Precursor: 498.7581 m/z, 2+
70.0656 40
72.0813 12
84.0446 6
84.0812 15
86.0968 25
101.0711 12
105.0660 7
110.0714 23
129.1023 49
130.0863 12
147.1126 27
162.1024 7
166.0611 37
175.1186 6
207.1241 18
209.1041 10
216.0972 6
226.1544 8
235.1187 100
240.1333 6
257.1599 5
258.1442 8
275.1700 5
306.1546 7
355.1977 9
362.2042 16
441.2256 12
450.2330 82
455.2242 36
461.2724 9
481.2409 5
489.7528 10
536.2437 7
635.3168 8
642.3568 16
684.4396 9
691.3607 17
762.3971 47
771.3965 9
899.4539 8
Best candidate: PHATEVSQK, confident, 99%
PTMs: none
Elemental formula: C42H69N13O15
Calculated mass: 995.5036 Da
Mass error: -2.0 ppm
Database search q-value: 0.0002
From protein: Apolipoprotein A-IV (APOA4, Q32PJ2)
Residues: 115-123
Species: Bos taurus
Precursor neutral mass: 995.502 Da
Peptide ends: one end was not made by the enzyme
Order not fixed by the main ion series: T4-E5
What each peak is:
mz,ion
70.0656,P immonium
72.0813,V immonium
84.0446,E-H2O immonium
84.0812,K-NH3 immonium
101.0711,Q immonium
110.0714,H immonium
129.1023,y1-H2O
130.0863,y1-NH3
147.1126,y1
207.1241,a2
209.1041,internal HA
216.0972,internal SQ
235.1187,b2
257.1599,y2-H2O
258.1442,y2-NH3
275.1700,y2
306.1546,b3
362.2042,y3
441.2256,y8-H2O(2+)
450.2330,y8(2+)
461.2724,y4
489.7528,precursor-H2O(2+)
536.2437,b5
635.3168,b6
691.3607,y6
762.3971,y7
899.4539,y8

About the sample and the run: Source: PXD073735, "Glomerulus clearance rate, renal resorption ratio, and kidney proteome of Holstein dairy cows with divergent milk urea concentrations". The origin of the sample is Bos taurus. Recorded for this sample: strain: German Holstein; material: kidney cortex and medulla; medium: total mixed ration, 15% crude protein. enzyme=trypsin. Source instrument: Q Exactive HF.